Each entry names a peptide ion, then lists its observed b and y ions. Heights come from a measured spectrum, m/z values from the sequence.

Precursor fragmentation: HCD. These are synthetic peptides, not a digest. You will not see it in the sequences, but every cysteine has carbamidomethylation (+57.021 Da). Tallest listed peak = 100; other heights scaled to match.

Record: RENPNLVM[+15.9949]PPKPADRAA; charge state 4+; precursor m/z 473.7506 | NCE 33
Mz 161.092 intensity 3 ann y2
Mz 286.151 intensity 11 ann b2
Mz 300.659 intensity 6 ann y6^2
Mz 306.148 intensity 3 ann b5^2
Mz 308.175 intensity 2 ann y9^3
Mz 317.193 intensity 5 ann y3
Mz 357.187 intensity 2 ann y10^3
Mz 362.690 intensity 5 ann b6^2
Mz 364.706 intensity 3 ann y7^2
Mz 390.210 intensity 4 ann y11^3
Mz 400.194 intensity 100 ann b3
Mz 413.233 intensity 11 ann y8^2
Mz 432.220 intensity 2 ann y4
Mz 461.759 intensity 80 ann y9^2
Mz 497.247 intensity 2 ann b4
Mz 498.270 intensity 5 ann y14^3
Mz 535.277 intensity 43 ann y10^2
Mz 536.284 intensity 5 ann y15^3
Mz 584.811 intensity 12 ann y11^2
Mz 600.310 intensity 39 ann y6
Mz 611.290 intensity 27 ann b5
Mz 641.353 intensity 8 ann y12^2
Mz 646.843 intensity 1 ann b11^2
Mz 698.374 intensity 4 ann y13^2
Mz 724.374 intensity 5 ann b6
Mz 728.405 intensity 4 ann y7
Mz 825.458 intensity 15 ann y8
Mz 922.510 intensity 23 ann y9
Mz 1069.546 intensity 2 ann y10

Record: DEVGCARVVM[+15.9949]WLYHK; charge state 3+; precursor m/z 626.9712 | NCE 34
Mz 147.113 intensity 10 ann y1
Mz 245.077 intensity 100 ann b2
Mz 284.172 intensity 30 ann y2
Mz 344.145 intensity 3 ann b3
Mz 401.167 intensity 1 ann b4
Mz 447.235 intensity 14 ann y3
Mz 560.319 intensity 5 ann y4
Mz 624.340 intensity 2 ann y9^2
Mz 659.858 intensity 5 ann y10^2
Mz 739.873 intensity 8 ann y11^2
Mz 746.398 intensity 6 ann y5
Mz 768.384 intensity 73 ann y12^2
Mz 817.918 intensity 33 ann y13^2
Mz 887.404 intensity 4 ann b8
Mz 893.434 intensity 4 ann y6

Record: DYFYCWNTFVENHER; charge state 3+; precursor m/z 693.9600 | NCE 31
Mz 175.119 intensity 12 ann y1
Mz 279.098 intensity 100 ann b2
Mz 304.162 intensity 11 ann y2
Mz 392.191 intensity 2 ann y6^2
Mz 426.166 intensity 29 ann b3
Mz 441.220 intensity 14 ann y3
Mz 465.725 intensity 2 ann y7^2
Mz 516.249 intensity 6 ann y8^2
Mz 555.263 intensity 31 ann y4
Mz 573.270 intensity 13 ann y9^2
Mz 666.310 intensity 38 ann y10^2
Mz 684.306 intensity 59 ann y5
Mz 746.325 intensity 69 ann y11^2
Mz 783.374 intensity 51 ann y6
Mz 827.857 intensity 46 ann y12^2
Mz 901.391 intensity 25 ann y13^2
Mz 930.443 intensity 47 ann y7
Mz 1031.490 intensity 41 ann y8
Mz 1145.533 intensity 46 ann y9
Mz 1331.613 intensity 25 ann y10
Mz 1491.643 intensity 4 ann y11

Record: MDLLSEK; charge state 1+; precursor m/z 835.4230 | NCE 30
Mz 147.113 intensity 10 ann y1
Mz 247.075 intensity 15 ann b2
Mz 276.155 intensity 12 ann y2
Mz 360.159 intensity 68 ann b3
Mz 363.187 intensity 94 ann y3
Mz 473.243 intensity 9 ann b4
Mz 476.271 intensity 36 ann y4
Mz 560.275 intensity 12 ann b5
Mz 589.356 intensity 100 ann y5
Mz 689.317 intensity 9 ann b6

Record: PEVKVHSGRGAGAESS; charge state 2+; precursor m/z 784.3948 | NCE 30
Mz 227.103 intensity 47 ann b2
Mz 326.171 intensity 47 ann b3
Mz 454.266 intensity 20 ann b4
Mz 553.334 intensity 33 ann b5
Mz 559.807 intensity 7 ann b11^2
Mz 588.318 intensity 7 ann b12^2
Mz 621.813 intensity 27 ann y13^2
Mz 671.347 intensity 53 ann y14^2
Mz 688.357 intensity 33 ann b14^2
Mz 690.393 intensity 13 ann b6
Mz 731.873 intensity 13 ann b15^2
Mz 735.868 intensity 7 ann y15^2
Mz 777.425 intensity 7 ann b7
Mz 791.364 intensity 13 ann y9
Mz 878.396 intensity 53 ann y10
Mz 1015.455 intensity 100 ann y11
Mz 1114.524 intensity 53 ann y12
Mz 1242.619 intensity 20 ann y13

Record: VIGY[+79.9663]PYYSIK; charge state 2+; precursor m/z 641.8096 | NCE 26
Mz 147.113 intensity 2 ann y1
Mz 213.160 intensity 25 ann b2
Mz 260.197 intensity 1 ann y2
Mz 270.181 intensity 6 ann b3
Mz 347.229 intensity 4 ann y3
Mz 385.708 intensity 2 ann y6^2
Mz 510.292 intensity 3 ann y4
Mz 513.211 intensity 11 ann b4
Mz 535.733 intensity 18 ann y8^2
Mz 592.275 intensity 29 ann y9^2
Mz 770.408 intensity 36 ann y6
Mz 1013.438 intensity 5 ann y7
Mz 1070.459 intensity 100 ann y8
Mz 1183.543 intensity 3 ann y9

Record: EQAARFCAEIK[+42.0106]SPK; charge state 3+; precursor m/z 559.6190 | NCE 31
Mz 147.113 intensity 4 ann y1
Mz 244.166 intensity 21 ann y2
Mz 258.108 intensity 4 ann b2
Mz 307.697 intensity 4 ann y5^2
Mz 331.198 intensity 17 ann y3
Mz 501.303 intensity 18 ann y4
Mz 614.387 intensity 22 ann y5
Mz 639.337 intensity 15 ann y10^2
Mz 674.856 intensity 38 ann y11^2
Mz 710.374 intensity 100 ann y12^2
Mz 743.430 intensity 18 ann y6
Mz 774.404 intensity 4 ann y13^2
Mz 814.467 intensity 15 ann y7
Mz 974.498 intensity 4 ann y8
Mz 1121.566 intensity 3 ann y9

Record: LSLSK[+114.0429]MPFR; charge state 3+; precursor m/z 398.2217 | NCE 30
Mz 175.119 intensity 21 ann y1
Mz 201.123 intensity 24 ann b2
Mz 210.124 intensity 10 ann y3^2
Mz 322.187 intensity 9 ann y2
Mz 396.713 intensity 3 ann y5^2
Mz 401.239 intensity 6 ann b4
Mz 419.240 intensity 100 ann y3
Mz 440.229 intensity 5 ann y6^2
Mz 550.281 intensity 34 ann y4
Mz 643.377 intensity 3 ann b5
Mz 792.419 intensity 6 ann y5
Mz 879.451 intensity 19 ann y6

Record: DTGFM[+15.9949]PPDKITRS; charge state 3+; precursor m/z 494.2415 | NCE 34
Mz 106.050 intensity 3 ann y1
Mz 217.082 intensity 19 ann b2
Mz 302.692 intensity 1 ann y5^2
Mz 363.199 intensity 6 ann y3
Mz 408.732 intensity 16 ann y7^2
Mz 457.259 intensity 100 ann y8^2
Mz 476.283 intensity 7 ann y4
Mz 530.776 intensity 32 ann y9^2
Mz 604.311 intensity 5 ann y10^2
Mz 604.378 intensity 8 ann y5
Mz 632.821 intensity 32 ann y11^2
Mz 688.337 intensity 1 ann b12^2
Mz 719.405 intensity 6 ann y6
Mz 816.457 intensity 19 ann y7
Mz 913.510 intensity 60 ann y8

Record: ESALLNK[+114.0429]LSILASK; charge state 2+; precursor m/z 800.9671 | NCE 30
Mz 147.113 intensity 17 ann y1
Mz 217.082 intensity 9 ann b2
Mz 234.145 intensity 53 ann y2
Mz 288.119 intensity 83 ann b3
Mz 305.182 intensity 62 ann y3
Mz 401.203 intensity 48 ann b4
Mz 418.266 intensity 49 ann y4
Mz 487.306 intensity 5 ann y8^2
Mz 514.287 intensity 13 ann b5
Mz 531.350 intensity 19 ann y5
Mz 544.327 intensity 15 ann y9^2
Mz 600.869 intensity 25 ann y10^2
Mz 618.382 intensity 61 ann y6
Mz 628.330 intensity 6 ann b6
Mz 657.411 intensity 24 ann y11^2
Mz 692.930 intensity 16 ann y12^2
Mz 731.466 intensity 56 ann y7
Mz 736.446 intensity 7 ann y13^2
Mz 870.468 intensity 9 ann b7
Mz 973.604 intensity 36 ann y8
Mz 983.552 intensity 9 ann b8
Mz 1087.647 intensity 100 ann y9
Mz 1200.731 intensity 60 ann y10
Mz 1296.752 intensity 4 ann b11
Mz 1313.815 intensity 8 ann y11
Mz 1367.789 intensity 4 ann b12

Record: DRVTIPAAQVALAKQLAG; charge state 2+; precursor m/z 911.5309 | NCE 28
Mz 388.219 intensity 10 ann y4
Mz 476.764 intensity 10 ann b9^2
Mz 516.314 intensity 30 ann y5
Mz 526.298 intensity 30 ann b10^2
Mz 561.817 intensity 40 ann b11^2
Mz 585.336 intensity 70 ann b5
Mz 587.351 intensity 20 ann y6
Mz 618.359 intensity 10 ann b12^2
Mz 726.433 intensity 20 ann y15^2
Mz 781.954 intensity 100 ann b15^2
Mz 838.496 intensity 100 ann b16^2
Mz 854.017 intensity 30 ann y17^2
Mz 874.015 intensity 50 ann b17^2
Mz 952.521 intensity 20 ann b9
Mz 1051.589 intensity 30 ann b10
Mz 1122.627 intensity 30 ann b11
Mz 1235.711 intensity 30 ann b12
Mz 1237.726 intensity 20 ann y13
Mz 1306.748 intensity 40 ann b13
Mz 1434.843 intensity 10 ann b14

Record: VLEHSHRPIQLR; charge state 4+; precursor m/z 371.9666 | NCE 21
Mz 213.160 intensity 2 ann b2
Mz 336.202 intensity 1 ann y8^3
Mz 381.888 intensity 12 ann y9^3
Mz 391.753 intensity 1 ann y6^2
Mz 424.902 intensity 24 ann y10^3
Mz 460.283 intensity 4 ann y7^2
Mz 462.597 intensity 100 ann y11^3
Mz 503.799 intensity 9 ann y8^2
Mz 572.328 intensity 8 ann y9^2
Mz 626.398 intensity 1 ann y5
Mz 636.850 intensity 2 ann y10^2

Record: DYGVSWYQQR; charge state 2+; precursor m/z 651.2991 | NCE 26
Mz 175.119 intensity 3 ann y1
Mz 279.098 intensity 21 ann b2
Mz 303.178 intensity 5 ann y2
Mz 336.119 intensity 53 ann b3
Mz 390.693 intensity 1 ann y5^2
Mz 431.236 intensity 9 ann y3
Mz 434.209 intensity 4 ann y6^2
Mz 435.187 intensity 12 ann b4
Mz 483.743 intensity 1 ann y7^2
Mz 512.254 intensity 2 ann y8^2
Mz 522.219 intensity 5 ann b5
Mz 593.786 intensity 2 ann y9^2
Mz 594.299 intensity 25 ann y4
Mz 708.299 intensity 2 ann b6
Mz 780.379 intensity 23 ann y5
Mz 867.411 intensity 100 ann y6
Mz 966.479 intensity 7 ann y7
Mz 1023.501 intensity 30 ann y8